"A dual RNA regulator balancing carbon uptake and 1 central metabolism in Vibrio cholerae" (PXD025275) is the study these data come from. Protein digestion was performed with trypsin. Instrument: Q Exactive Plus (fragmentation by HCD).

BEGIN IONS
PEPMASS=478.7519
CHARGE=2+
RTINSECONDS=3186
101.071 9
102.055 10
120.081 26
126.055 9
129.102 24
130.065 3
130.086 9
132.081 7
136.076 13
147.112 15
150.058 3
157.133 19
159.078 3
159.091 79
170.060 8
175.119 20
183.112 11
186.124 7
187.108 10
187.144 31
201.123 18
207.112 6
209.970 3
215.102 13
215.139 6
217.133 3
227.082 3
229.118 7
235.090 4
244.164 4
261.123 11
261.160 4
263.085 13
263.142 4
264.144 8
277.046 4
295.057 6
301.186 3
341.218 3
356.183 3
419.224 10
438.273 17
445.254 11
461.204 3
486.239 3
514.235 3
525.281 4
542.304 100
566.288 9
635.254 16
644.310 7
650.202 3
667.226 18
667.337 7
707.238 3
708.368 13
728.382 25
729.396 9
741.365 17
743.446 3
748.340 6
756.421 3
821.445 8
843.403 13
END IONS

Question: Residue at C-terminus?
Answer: Arginine [R].

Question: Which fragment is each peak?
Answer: y1 at 175.119, y4 at 445.254, y5 at 542.304, y6 at 728.382, y7 at 843.403, b2 at 229.118, y5-NH3 at 525.281, y5-NH3++ at 263.142, y6-NH3++ at 356.183, a2 at 201.123, immonium W at 159.091

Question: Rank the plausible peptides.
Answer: LDWPGNVR, 0.99

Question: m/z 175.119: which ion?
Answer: It is y1 at m/z 175.119: the last residue (R), charge 1+.

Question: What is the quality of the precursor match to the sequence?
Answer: The calculated value is m/z 478.7511, and the resulting error is +1.8 ppm.